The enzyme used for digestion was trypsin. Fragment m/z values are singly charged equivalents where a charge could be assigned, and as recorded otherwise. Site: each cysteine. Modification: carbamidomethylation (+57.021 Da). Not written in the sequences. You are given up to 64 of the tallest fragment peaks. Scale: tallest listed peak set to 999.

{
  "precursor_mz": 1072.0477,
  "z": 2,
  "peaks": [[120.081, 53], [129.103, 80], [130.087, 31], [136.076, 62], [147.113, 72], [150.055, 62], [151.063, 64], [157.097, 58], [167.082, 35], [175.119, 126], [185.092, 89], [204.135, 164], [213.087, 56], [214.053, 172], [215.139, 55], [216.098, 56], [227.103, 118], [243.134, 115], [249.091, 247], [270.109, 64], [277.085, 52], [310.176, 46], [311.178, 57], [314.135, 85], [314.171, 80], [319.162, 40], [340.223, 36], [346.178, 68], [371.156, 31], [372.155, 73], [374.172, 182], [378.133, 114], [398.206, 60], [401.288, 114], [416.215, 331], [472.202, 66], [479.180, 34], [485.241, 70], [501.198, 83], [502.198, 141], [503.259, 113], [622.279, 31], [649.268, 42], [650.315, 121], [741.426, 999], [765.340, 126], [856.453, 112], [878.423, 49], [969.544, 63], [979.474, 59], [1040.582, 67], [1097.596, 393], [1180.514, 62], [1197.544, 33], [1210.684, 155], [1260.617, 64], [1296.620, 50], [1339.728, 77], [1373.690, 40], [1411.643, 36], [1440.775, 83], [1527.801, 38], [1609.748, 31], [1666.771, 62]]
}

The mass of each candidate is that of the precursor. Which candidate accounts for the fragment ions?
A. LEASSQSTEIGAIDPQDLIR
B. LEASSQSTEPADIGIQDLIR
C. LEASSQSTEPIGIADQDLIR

Which one? A, LEASSQSTEIGAIDPQDLIR.

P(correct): 99%
Fragment matches: [(175.12, "y1+"), (215.14, "a2+"), (243.13, "b2+"), (314.17, "b3+"), (374.17, "internal ASSQ"), (401.29, "y3+"), (741.43, "y6+"), (856.45, "y7+"), (969.54, "y8+"), (1040.58, "y9+"), (1097.60, "y10+"), (1210.68, "y11+"), (1339.73, "y12+"), (1440.78, "y13+"), (1527.80, "y14+")]